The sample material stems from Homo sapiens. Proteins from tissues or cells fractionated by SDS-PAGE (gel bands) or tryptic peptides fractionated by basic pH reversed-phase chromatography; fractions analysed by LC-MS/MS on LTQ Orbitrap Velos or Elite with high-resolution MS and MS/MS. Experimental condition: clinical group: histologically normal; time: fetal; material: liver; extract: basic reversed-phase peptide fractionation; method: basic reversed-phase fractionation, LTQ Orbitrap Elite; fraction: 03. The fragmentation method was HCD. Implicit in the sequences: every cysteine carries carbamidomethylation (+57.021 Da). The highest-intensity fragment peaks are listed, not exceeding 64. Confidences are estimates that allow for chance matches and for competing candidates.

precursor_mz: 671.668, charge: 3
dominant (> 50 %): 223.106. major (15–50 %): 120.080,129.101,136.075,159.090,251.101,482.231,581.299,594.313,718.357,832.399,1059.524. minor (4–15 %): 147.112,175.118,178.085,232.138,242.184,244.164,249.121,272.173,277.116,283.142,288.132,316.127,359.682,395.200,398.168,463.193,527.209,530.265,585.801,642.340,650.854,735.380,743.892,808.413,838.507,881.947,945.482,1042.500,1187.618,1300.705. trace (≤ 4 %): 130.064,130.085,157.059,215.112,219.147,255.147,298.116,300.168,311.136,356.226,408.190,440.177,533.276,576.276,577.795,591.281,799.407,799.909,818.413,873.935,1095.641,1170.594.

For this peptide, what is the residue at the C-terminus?
That is arginine (R).

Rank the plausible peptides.
SYFEWLKNLNHVSYGR
P(correct): 0.99

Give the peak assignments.
120.080: imm. F | 136.075: imm. Y | 159.090: imm. W | 175.118: y1+ | 215.112: y2-NH3+ | 223.106: a2+ | 232.138: y2+ | 242.184: internal LK | 249.121: internal FE-CO | 251.101: b2+ | 272.173: internal WL-CO | 277.116: internal FE | 283.142: internal YF-CO | 288.132: internal EW-CO | 298.116: internal EW-H2O | 300.168: internal WL | 311.136: internal YF | 316.127: internal EW | 356.226: internal LKN | 359.682: y6++ | 395.200: y3+ | 398.168: b3+ | 408.190: y7-NH3++ | 440.177: internal YFE | 463.193: internal FEW | 482.231: y4+ | 527.209: b4+ | 530.265: y9++ | 576.276: internal FEWL | 581.299: y5+ | 585.801: y10-NH3++ | 594.313: y10++ | 642.340: y11-NH3++ | 650.854: y11++ | 718.357: y6+ | 735.380: y12-NH3++ | 743.892: y12++ | 799.407: y13-H2O++ | 799.909: y13-H2O++ M+1 | 808.413: y13++ | 832.399: y7+ | 881.947: y14++ | 945.482: y8+ | 1042.500: y9-NH3+ | 1059.524: y9+ | 1170.594: y10-NH3+ | 1187.618: y10+ | 1300.705: y11+

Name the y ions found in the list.
y1, y2, y3, y4, y5, y6, y7, y8, y9, y10, y11, y12, y13 and y14.